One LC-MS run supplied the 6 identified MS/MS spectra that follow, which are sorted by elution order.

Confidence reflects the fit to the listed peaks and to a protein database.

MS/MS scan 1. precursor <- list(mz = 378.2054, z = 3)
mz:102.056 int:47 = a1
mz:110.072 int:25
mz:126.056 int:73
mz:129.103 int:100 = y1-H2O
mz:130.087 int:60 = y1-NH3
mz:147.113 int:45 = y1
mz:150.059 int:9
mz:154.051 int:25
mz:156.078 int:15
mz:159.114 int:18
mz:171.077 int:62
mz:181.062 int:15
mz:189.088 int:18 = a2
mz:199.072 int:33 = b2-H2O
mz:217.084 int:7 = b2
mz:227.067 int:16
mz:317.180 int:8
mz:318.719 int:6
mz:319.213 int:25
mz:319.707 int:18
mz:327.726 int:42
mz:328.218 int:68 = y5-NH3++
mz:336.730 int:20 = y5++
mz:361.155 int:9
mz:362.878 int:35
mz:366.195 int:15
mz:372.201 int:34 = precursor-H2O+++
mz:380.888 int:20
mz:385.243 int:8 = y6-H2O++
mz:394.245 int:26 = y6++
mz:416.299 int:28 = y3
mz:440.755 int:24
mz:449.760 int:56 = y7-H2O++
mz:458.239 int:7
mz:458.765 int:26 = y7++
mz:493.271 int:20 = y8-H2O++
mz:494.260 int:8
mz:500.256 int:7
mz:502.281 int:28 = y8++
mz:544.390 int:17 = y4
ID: ESEDQKRLK
Posterior probability: 99%
Could also be: none
Matched intensity: 57% | Cleavages seen: 7 of 8 | Neutral mass: 1131.594 Da | Order not shown by the fragments: R7-L8

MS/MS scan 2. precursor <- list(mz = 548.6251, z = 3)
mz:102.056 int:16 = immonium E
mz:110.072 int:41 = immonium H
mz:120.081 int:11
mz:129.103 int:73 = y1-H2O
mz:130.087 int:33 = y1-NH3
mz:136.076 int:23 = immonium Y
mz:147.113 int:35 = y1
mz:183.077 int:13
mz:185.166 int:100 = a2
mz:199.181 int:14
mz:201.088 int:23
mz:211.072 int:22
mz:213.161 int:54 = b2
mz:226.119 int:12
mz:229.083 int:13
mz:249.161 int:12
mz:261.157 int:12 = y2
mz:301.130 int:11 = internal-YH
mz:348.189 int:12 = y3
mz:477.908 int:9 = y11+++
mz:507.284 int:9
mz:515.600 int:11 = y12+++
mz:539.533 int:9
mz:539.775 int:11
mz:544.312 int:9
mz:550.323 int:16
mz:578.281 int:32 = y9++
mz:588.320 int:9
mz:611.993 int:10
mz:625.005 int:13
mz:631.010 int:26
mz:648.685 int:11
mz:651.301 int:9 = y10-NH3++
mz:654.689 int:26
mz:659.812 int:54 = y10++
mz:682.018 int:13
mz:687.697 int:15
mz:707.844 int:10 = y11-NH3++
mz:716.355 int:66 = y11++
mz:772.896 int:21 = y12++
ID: VLLYHREQEQSNK
Posterior probability: 99%
Could also be: none
Matched intensity: 67% | Cleavages seen: 7 of 12 | Neutral mass: 1642.853 Da | Order not shown by the fragments: H5-Q10

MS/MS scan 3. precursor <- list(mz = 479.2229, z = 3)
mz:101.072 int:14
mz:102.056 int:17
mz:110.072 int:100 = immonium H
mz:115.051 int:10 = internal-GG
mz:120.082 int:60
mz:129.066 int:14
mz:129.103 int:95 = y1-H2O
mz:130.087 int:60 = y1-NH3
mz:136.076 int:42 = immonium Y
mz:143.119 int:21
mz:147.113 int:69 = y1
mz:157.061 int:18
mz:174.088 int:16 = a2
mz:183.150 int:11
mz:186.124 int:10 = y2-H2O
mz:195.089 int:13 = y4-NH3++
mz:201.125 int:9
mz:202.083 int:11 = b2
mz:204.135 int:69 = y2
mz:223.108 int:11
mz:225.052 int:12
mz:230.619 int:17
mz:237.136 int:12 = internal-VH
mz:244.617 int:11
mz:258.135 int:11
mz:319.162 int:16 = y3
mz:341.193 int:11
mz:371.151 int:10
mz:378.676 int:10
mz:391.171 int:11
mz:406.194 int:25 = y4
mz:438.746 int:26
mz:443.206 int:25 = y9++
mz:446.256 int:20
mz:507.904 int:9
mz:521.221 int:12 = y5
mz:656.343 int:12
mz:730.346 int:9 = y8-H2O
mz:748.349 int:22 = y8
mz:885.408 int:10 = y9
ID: NSSYVHGGLDSN(+0.98)GK
Posterior probability: 99%
Could also be: none
Matched intensity: 65% | Cleavages seen: 8 of 13 | Neutral mass: 1434.647 Da | Order not shown by the fragments: N1-S2, S3-V5, G7-L9

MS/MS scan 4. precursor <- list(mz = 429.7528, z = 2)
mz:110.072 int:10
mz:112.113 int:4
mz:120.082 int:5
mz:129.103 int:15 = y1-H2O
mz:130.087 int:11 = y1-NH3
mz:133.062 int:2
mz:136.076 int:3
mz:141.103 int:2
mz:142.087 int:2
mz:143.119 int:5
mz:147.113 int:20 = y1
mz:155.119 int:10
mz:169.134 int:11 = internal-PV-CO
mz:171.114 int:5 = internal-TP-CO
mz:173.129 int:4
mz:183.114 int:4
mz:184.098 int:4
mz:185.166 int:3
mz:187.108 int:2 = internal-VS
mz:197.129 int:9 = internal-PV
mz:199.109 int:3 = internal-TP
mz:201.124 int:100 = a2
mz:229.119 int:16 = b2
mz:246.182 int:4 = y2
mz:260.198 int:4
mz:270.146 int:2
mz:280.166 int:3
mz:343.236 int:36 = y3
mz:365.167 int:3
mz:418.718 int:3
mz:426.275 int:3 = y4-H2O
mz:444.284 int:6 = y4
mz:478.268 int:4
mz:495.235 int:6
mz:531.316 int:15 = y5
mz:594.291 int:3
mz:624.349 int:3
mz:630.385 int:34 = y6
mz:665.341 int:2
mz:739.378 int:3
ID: N(+0.98)IVSTPVK
Posterior probability: 99%
Could also be: none
Matched intensity: 75% | Cleavages seen: 6 of 7 | Neutral mass: 857.491 Da | Order not shown by the fragments: N1-I2

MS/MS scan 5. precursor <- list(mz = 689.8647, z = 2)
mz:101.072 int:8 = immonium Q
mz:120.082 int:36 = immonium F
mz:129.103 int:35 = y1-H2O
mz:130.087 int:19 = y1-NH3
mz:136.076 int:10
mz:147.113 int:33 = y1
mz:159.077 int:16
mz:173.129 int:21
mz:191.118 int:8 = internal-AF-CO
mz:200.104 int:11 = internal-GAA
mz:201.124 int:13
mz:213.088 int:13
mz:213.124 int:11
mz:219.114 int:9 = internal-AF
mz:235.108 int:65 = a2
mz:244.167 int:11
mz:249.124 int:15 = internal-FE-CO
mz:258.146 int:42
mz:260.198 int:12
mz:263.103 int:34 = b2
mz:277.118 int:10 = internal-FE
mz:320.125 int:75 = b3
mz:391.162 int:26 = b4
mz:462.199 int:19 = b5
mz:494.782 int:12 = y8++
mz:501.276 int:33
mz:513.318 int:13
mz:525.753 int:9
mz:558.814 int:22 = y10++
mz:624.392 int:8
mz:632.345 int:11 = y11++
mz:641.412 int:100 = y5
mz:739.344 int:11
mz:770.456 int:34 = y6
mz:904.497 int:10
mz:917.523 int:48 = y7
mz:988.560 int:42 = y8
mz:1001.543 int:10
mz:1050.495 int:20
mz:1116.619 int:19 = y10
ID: DFGAAFEPLQRK
Posterior probability: 99%
Could also be: none
Matched intensity: 72% | Cleavages seen: 8 of 11 | Neutral mass: 1377.715 Da | Order not shown by the fragments: P8-R11

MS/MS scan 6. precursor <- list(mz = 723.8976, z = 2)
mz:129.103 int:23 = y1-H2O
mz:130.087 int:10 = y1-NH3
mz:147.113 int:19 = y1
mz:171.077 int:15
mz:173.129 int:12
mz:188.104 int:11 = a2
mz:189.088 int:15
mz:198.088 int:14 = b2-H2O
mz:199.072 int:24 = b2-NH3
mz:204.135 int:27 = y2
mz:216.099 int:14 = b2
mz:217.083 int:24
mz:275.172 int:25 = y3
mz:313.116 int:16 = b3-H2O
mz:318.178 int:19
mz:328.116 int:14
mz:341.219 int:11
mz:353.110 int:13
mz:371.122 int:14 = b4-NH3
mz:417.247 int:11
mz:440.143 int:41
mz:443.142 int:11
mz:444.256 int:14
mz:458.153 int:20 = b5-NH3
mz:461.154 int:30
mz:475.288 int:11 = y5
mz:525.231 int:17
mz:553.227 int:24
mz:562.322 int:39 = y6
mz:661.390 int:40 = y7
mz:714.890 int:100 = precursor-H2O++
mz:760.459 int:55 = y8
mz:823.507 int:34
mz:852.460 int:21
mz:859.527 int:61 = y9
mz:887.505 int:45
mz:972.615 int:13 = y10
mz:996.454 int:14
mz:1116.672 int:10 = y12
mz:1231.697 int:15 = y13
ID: QSN(+0.98)GSIVVVSSLAGK
Posterior probability: 99%
Could also be: none
Matched intensity: 59% | Cleavages seen: 11 of 14 | Neutral mass: 1445.781 Da | Order not shown by the fragments: Q1-S2, G4-S5, S11-L12

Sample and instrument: Derived from Homo sapiens. Recorded for this sample: method: Q Exactive, LC-MS/MS. Enzymatic digestion was performed using trypsin. The spectra were recorded with HCD fragmentation.